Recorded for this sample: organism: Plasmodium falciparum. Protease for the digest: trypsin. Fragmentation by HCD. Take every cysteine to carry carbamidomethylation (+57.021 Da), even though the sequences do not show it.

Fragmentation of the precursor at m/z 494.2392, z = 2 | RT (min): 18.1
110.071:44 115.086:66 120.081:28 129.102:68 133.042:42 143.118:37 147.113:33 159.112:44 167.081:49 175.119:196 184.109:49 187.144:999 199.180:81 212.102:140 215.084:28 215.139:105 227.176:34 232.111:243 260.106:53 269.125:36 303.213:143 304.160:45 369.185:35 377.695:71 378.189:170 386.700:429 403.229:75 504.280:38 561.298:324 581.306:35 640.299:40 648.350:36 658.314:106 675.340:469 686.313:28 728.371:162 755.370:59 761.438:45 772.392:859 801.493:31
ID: CVFYDKR
Reliability: very likely, 90%
Mods: only the fixed ones
Formula: C44H66N12O12S
Theoretical neutral mass: 986.4644 Da
Mass error: -0.5 ppm
Matched intensity: 16%
Bonds covered: 4 of 6
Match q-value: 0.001
Measured neutral mass: 986.464 Da
Order taken from the database: C1-V2, Y4-D5
Annotation: 232.111: a(2); 175.119: y(1); 728.371: y(5); 303.213: y(2); 260.106: b(2); 133.042: a(1); 581.306: y(4); 120.081: imm F